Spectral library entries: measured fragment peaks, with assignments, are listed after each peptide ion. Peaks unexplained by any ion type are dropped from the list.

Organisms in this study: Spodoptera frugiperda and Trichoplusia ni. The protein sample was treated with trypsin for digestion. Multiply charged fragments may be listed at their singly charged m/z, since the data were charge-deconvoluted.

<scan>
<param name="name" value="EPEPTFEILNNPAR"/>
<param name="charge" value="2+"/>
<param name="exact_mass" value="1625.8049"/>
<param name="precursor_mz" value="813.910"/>
<mz>120.080 175.119 199.109 209.092 227.103 326.183 338.135 343.209 346.175 457.255 475.222 536.234 571.295 684.378 797.469 926.507 1073.574 1174.623 1271.680</mz>
<intensity>25 110 199 199 48 36 43 148 31 38 66 147 307 534 524 645 368 207 999</intensity>
<ann>"imm. F" "y1" "a2" "b2-H2O" "b2" "y3-NH3" "b3-H2O" "y3" "internal PTF" "y4" "internal EPTF" "b5-H2O" "y5" "y6" "y7" "y8" "y9" "y10" "y11"</ann>
</scan>
Assignment confidence: 0.99

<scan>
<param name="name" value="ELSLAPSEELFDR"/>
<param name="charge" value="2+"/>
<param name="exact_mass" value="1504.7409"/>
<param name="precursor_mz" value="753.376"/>
<mz>120.081 173.129 175.119 201.123 215.140 225.124 243.133 312.156 330.167 550.298 895.413 992.472 1063.500 1176.575 1263.628</mz>
<intensity>132 38 59 44 139 34 39 127 38 41 31 999 328 56 237</intensity>
<ann>"imm. F" "internal LS-CO" "y1" "internal LS" "a2" "b2-H2O" "b2" "b3-H2O" "b3" "y4" "y7" "y8" "y9" "y10" "y11"</ann>
</scan>
Assignment confidence: 0.99